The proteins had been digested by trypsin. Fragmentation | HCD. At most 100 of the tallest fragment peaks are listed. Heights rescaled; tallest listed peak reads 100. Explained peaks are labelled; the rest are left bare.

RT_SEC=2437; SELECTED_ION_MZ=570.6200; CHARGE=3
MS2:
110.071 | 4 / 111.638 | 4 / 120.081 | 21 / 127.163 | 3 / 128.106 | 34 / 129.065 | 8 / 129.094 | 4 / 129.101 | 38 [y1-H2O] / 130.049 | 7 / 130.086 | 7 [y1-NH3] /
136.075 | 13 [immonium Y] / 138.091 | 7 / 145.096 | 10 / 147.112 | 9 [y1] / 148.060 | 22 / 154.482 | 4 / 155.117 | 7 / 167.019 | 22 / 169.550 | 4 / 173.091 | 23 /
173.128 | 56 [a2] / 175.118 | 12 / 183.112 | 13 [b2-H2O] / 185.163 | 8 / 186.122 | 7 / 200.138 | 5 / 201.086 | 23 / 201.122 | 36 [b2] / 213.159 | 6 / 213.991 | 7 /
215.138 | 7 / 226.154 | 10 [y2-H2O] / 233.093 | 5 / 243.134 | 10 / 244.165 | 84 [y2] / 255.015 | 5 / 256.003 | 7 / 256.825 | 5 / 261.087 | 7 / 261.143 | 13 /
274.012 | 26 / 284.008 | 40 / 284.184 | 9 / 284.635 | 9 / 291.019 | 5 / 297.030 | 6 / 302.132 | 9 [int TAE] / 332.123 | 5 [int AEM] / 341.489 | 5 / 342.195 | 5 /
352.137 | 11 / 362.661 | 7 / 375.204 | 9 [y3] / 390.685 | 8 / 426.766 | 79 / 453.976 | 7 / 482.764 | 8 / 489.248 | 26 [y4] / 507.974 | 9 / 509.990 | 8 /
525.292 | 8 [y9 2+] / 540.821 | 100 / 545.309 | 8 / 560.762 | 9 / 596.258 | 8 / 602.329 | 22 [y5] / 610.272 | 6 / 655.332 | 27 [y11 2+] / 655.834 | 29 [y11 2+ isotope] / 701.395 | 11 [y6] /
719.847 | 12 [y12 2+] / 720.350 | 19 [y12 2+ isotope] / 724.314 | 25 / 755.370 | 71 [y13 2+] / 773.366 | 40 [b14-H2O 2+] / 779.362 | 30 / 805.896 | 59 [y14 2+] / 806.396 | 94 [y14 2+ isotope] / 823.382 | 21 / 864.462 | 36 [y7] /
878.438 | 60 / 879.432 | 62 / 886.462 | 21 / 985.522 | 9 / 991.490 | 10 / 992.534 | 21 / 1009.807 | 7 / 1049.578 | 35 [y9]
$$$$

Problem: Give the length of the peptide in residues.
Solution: 15 residues in total.

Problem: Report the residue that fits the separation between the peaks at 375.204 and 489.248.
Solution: The step is 114.044; asparagine (N) has residue mass 114.043 and matches it.

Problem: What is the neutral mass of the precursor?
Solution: In daltons, 1708.838, from (m/z − 1.00728) × 3.

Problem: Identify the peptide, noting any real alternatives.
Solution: VTAEMEGKYVINMPK [99%]

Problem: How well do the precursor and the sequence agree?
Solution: Theoretical m/z 570.6249; mass error -8.6 ppm.

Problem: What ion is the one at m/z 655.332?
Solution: m/z 655.332 is identified as y11 2+, representing the last 11 residues (MEGKYVINMPK), charge 2+.

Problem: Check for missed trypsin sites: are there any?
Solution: The chain stayed uncut after K8, which makes 1.

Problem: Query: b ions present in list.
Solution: b2.